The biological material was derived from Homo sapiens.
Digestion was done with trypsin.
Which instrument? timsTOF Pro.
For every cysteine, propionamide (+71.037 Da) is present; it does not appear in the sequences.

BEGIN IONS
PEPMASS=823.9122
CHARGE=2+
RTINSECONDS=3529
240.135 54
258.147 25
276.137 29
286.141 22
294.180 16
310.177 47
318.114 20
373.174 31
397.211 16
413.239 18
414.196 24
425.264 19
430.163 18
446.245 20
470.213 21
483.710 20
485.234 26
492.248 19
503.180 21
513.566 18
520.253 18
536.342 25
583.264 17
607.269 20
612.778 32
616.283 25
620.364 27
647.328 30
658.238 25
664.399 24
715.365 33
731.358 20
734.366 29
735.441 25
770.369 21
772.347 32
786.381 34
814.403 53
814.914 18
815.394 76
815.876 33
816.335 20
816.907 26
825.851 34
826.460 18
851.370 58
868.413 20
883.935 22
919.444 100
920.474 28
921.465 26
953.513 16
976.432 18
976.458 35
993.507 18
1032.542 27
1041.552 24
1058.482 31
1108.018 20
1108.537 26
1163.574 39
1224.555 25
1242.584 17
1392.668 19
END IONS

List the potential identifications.
KEDFSSMSAQLLYK (99%)

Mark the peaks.
b(2)-H2O+	240.135
b(2)+	258.147
y(2)+	310.177
b(3)+	373.174
y(4)+	536.342
b(5)+	607.269
b(11)++	612.778
y(5)+	664.399
y(6)+	735.441
parent-H2O++	814.914
parent-NH3++	815.394
y(8)+	953.513
b(11)+	1224.555

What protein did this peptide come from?
Rabankyrin-5 (ANKFY1, Q9P2R3), residues 199 to 212.

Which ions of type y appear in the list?
y2, y4, y5, y6 and y8.

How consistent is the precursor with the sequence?
Error in ppm: +4.7 (calculated m/z 823.9084).